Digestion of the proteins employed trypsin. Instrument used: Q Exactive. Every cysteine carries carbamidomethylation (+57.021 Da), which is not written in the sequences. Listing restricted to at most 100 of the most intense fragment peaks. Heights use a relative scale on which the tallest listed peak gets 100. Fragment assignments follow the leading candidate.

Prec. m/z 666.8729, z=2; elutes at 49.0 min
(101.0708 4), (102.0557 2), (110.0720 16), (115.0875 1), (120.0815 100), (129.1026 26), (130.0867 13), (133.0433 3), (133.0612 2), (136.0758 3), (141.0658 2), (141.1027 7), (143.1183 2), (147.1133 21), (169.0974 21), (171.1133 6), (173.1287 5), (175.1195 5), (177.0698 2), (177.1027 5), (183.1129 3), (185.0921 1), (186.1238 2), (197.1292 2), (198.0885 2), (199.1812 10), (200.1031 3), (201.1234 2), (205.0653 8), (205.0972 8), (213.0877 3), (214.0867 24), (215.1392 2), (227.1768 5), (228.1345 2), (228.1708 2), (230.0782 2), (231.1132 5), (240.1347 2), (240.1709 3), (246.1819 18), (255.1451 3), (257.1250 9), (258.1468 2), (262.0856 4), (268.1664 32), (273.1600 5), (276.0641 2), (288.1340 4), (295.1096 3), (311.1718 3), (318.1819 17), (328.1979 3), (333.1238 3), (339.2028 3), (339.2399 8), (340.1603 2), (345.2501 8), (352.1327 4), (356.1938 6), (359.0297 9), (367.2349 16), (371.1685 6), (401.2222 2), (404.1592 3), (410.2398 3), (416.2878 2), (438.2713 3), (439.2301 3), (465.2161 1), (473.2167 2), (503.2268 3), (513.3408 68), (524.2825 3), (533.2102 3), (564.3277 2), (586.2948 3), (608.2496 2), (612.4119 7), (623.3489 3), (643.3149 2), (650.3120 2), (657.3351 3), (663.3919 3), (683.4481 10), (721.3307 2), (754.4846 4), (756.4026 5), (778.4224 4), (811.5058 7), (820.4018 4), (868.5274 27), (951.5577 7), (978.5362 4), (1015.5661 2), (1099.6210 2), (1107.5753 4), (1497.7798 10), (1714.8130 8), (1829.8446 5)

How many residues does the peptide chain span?
Its length is 14 residues.

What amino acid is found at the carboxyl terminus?
Lysine [K].

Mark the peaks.
| m/z | ion |
|---|---|
| 147.1133 | y1 |
| 246.1819 | y2 |
| 345.2501 | y3 |
| 416.2878 | y4 |
| 513.3408 | y5 |
| 612.4119 | y6 |
| 683.4481 | y7 |
| 754.4846 | y8 |
| 811.5058 | y9 |
| 868.5274 | y10 |
| 1015.5661 | y11 |
| 171.1133 | b2 |
| 318.1819 | b3 |
| 465.2161 | b4 |
| 721.3307 | b8 |
| 820.4018 | b9 |
| 129.1026 | y1-H2O |
| 130.0867 | y1-NH3 |
| 228.1708 | y2-H2O |
| 401.2222 | b4-CH4SO |
| 657.3351 | b8-CH4SO |
| 756.4026 | b9-CH4SO |
| 143.1183 | a2 |
| 141.1027 | internal-PA-CO |
| 169.0974 | internal-PA |
| 177.0698 | internal-M[+15.9949]G-CO |
| 177.1027 | internal-GF-CO |
| 197.1292 | internal-VP |
| 200.1031 | internal-GAA |
| 205.0653 | internal-M[+15.9949]G |
| 205.0972 | internal-GF |
| 257.1250 | internal-GGAA |
| 262.0856 | internal-M[+15.9949]GG |
| 268.1664 | internal-AVP |
| 295.1096 | internal-FM[+15.9949] |
| 333.1238 | internal-M[+15.9949]GGA |
| 339.2028 | internal-AAVP |
| 352.1327 | internal-GFM[+15.9949] |
| 367.2349 | internal-VPAV |
| 120.0815 | imm(F) |

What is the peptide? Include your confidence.
LGFM[+15.9949]GGAAVPAVVK (confidence 99%)
Further peaks fit a co-eluting peptide: ILESIDVFNRK, 2+, precursor 667.38. Ions: b2 227.1768, y4 564.3277, y5 663.3919, y6 778.4224, y8 978.5362, y9 1107.5753